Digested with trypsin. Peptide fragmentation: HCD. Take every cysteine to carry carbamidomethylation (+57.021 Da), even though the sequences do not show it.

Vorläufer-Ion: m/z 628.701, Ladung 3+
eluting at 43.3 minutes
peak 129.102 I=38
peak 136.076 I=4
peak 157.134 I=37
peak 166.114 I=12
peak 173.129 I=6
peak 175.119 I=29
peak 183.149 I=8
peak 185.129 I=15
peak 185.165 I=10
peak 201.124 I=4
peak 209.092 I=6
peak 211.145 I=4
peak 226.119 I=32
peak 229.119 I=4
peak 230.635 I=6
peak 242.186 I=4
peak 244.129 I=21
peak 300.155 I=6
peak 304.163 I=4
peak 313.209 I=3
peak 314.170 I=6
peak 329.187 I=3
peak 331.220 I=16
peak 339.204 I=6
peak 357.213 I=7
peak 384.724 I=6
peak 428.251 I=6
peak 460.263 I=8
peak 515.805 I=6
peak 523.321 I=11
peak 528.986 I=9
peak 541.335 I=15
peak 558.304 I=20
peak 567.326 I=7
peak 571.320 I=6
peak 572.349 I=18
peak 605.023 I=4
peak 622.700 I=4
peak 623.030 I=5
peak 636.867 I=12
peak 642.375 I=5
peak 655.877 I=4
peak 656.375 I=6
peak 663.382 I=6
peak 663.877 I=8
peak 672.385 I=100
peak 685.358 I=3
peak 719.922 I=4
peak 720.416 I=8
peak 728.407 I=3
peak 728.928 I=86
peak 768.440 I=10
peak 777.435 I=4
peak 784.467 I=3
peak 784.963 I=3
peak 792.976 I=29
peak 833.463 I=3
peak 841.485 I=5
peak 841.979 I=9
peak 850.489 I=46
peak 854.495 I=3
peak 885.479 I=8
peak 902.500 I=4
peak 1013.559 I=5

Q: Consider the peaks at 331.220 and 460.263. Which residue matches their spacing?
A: Taking the difference yields 129.043, in agreement with glutamate (E), residue mass 129.043.

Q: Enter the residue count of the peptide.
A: Length: 16 residues.

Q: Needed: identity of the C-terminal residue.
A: Arginine (R)

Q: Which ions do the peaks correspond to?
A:
ion	m/z
y1	175.119
y2	331.220
y2 2+	166.114
y3	460.263
y3 2+	230.635
y7	902.500
y8 2+	515.805
y9 2+	572.349
y10 2+	636.867
y11 2+	672.385
y12 2+	728.928
y13 2+	792.976
y13 3+	528.986
y14 2+	850.489
y14 3+	567.326
y15 3+	605.023
b2	185.129
b3	300.155
b4	428.251
b5	541.335
b8	854.495
y2-H2O	313.209
y5-NH3	685.358
y7-NH3	885.479
y11-H2O 2+	663.382
y11-NH3 2+	663.877
y12-H2O 2+	719.922
y12-NH3 2+	720.416
y13-NH3 2+	784.467
y14-H2O 2+	841.485
y14-NH3 2+	841.979
b5-H2O	523.321
b14-H2O 2+	768.440
a2	157.134
precursor-H2O 3+	622.700
precursor-NH3 3+	623.030
SL-CO internal	173.129
SL internal	201.124
LD internal	229.119
KI internal	242.186
DK internal	244.129
IAE internal	314.170
LDK internal	357.213
y13-NH3 2+ 13C	784.963

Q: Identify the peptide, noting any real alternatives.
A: ALDKIAEIKSLLEERR
Assignment confidence: 99%